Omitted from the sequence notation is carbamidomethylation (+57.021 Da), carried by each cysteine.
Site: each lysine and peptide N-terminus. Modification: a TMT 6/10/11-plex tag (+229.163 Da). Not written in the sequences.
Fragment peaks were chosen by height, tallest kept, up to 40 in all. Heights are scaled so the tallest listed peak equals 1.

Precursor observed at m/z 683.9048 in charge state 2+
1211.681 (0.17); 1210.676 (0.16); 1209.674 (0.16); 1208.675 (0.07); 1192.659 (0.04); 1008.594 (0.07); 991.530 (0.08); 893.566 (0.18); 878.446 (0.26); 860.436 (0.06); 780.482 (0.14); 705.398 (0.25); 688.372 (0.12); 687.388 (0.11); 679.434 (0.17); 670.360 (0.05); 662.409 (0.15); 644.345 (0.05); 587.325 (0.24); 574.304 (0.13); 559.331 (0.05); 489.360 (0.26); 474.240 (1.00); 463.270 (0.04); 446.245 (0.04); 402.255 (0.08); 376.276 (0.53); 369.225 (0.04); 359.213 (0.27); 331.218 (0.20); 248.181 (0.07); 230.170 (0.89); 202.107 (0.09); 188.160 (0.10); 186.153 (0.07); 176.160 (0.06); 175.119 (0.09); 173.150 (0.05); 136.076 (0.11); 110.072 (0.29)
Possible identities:
- EDLTW[Trp->Kynurenin]LK | good
Modified residues: oxidation to kynurenine on W5
Bond coverage: 6 of 6
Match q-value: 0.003
Protein: Nebulin (Neb, A0A571BF58)
Neutral mass: 1365.795 Da
Stretches of unproven order: none
Labelled peaks:
  230.17 intact tag
  331.22 a1
  359.21 b1
  376.28 y1
  446.25 a2
  474.24 b2
  489.36 y2
  559.33 a3
  587.33 b3
  662.41 y3-17
  670.36 b4-18
  679.43 y3
  688.37 b4
  780.48 y4
  860.44 b5-18
  878.45 b5
  893.57 y5
  991.53 b6
  1008.59 y6

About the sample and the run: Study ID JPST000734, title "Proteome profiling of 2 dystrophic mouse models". The sample originates from Mus musculus. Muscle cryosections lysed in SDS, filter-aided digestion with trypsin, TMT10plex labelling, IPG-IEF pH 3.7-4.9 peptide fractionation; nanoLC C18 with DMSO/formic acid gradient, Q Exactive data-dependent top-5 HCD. Conditions of this sample: strain: C57BL/6 background; material: tibialis anterior muscle; health: mixed: healthy and Duchenne muscular dystrophy models; time: 16 weeks of age; multiplexed genotypes: wild type, mdx, mdx52 (3 mice each); fraction: IEF fraction 32. Proteolysis: trypsin. Spectra were acquired by HCD fragmentation; the instrument was Q Exactive.